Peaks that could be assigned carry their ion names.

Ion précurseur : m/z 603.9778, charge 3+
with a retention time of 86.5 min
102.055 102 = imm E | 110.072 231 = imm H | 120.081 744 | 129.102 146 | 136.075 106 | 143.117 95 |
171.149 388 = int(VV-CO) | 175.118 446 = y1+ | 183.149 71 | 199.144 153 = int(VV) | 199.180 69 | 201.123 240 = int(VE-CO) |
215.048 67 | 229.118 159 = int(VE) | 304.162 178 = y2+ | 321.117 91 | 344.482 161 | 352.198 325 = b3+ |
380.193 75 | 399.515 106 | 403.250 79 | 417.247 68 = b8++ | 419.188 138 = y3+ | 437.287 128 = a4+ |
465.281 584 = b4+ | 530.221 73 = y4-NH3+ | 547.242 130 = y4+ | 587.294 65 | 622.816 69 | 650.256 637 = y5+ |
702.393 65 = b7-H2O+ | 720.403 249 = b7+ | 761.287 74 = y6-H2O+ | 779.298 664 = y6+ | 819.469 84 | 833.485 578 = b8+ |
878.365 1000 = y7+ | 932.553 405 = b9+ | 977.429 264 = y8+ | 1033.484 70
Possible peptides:
* ITHLPTGIVVECQDER | 0.99
Molecular formula: C77H128N22O26S
Monoisotopic mass: 1808.9091 Da
Mass error: +1.4 ppm
Explained intensity: 78%
Bonds covered: 11 of 15
Protein: Peptide chain release factor 1 (prfA, P0A7I2)
Residues: 246-261
Order not fixed by the main ion series: I1-H3, P5-G7

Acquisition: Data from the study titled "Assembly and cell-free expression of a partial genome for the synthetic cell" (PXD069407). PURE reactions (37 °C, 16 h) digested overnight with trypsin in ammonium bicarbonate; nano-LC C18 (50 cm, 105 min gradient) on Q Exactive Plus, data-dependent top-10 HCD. Sample details: material: cell-free expression reaction (PURE system); time: 16 h at 37 °C; extract: tryptic digest. Enzymatic digestion was performed using trypsin.